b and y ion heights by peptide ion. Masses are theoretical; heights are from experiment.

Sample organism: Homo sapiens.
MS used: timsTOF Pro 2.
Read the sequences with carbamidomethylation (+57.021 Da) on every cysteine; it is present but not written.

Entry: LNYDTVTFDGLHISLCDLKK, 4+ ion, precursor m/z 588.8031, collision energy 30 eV
391.198, 25 (b3)
503.319, 40 (y4)
607.272, 58 (b5)
613.850, 21 (y10 2+)
642.361, 71 (y11 2+)
699.874, 47 (y12 2+)
773.408, 50 (y13 2+)
776.433, 30 (y6)
807.388, 4 (b7)
823.932, 100 (y14 2+)
863.466, 29 (y7)
923.990, 66 (y16 2+)
976.550, 21 (y8)
981.504, 38 (y17 2+)
1113.609, 21 (y9)
1226.693, 25 (y10)

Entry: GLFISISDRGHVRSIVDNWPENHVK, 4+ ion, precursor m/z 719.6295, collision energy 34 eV
313.666, 38 (y5 2+)
318.181, 5 (b3)
362.193, 33 (y6 2+)
383.240, 27 (y3)
431.265, 29 (b4)
455.233, 38 (y7 2+)
626.326, 28 (y5)
719.360, 27 (y12 2+)
719.899, 39 (b13 2+)
723.378, 59 (y6)
797.410, 36 (y13 2+)
846.944, 8 (y14 2+)
909.458, 15 (y7)
927.005, 28 (b17 2+)
984.026, 100 (b18 2+)
989.541, 24 (b9)
1023.501, 23 (y8)
1077.066, 18 (b19 2+)
1183.622, 18 (b11)
1247.135, 16 (b22 2+)

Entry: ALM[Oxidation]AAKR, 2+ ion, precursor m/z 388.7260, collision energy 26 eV
303.214, 15 (y2)
374.251, 16 (y3)
474.238, 15 (b5)
592.324, 100 (y5)
705.408, 10 (y6)

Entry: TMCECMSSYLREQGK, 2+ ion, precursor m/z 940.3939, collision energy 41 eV
393.126, 100 (b3)
980.516, 34 (y8)
1067.548, 33 (y9)
1198.589, 40 (y10)
1358.619, 35 (y11)

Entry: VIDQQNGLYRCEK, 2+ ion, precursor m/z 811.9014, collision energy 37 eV
584.304, 100 (b5)
592.287, 69 (y4)
755.350, 99 (y5)
755.368, 89 (b7)
868.452, 85 (b8)
925.456, 71 (y7)
1039.499, 60 (y8)
1295.616, 61 (y10)
1410.643, 83 (y11)

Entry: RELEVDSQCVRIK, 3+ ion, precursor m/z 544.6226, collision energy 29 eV
399.235, 73 (b3)
416.298, 65 (y3)
445.747, 100 (y7 2+)
515.366, 68 (y4)
528.278, 76 (b4)
627.346, 14 (b5)
673.858, 68 (y11 2+)
675.397, 91 (y5)
686.836, 55 (b11 2+)
742.373, 81 (b6)
743.378, 47 (b12 2+)
803.456, 88 (y6)
829.405, 55 (b7)
890.488, 62 (y7)
957.464, 35 (b8)
1005.515, 6 (y8)
1117.494, 28 (b9)

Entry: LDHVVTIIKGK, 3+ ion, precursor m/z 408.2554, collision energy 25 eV
279.702, 47 (y5 2+)
330.226, 49 (y6 2+)
332.229, 70 (y3)
333.184, 45 (b6 2+)
366.177, 100 (b3)
445.313, 100 (y4)
465.246, 64 (b4)
497.824, 36 (y9 2+)
555.338, 50 (y10 2+)
558.397, 62 (y5)
564.314, 26 (b5)
659.445, 46 (y6)
665.362, 37 (b6)
758.513, 47 (y7)
778.446, 15 (b7)
857.582, 11 (y8)

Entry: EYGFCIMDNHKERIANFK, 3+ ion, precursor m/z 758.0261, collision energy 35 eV
350.135, 55 (b3)
408.224, 77 (y3)
439.248, 92 (y7 2+)
497.203, 20 (b4)
503.296, 89 (y8 2+)
571.825, 98 (y9 2+)
592.345, 48 (y5)
628.847, 97 (y10 2+)
657.234, 15 (b5)
686.360, 70 (y11 2+)
751.880, 88 (y12 2+)
770.318, 33 (b6)
808.422, 86 (y13 2+)
877.489, 27 (y7)
888.438, 100 (y14 2+)
961.972, 64 (y15 2+)
990.483, 93 (y16 2+)
1005.584, 59 (y8)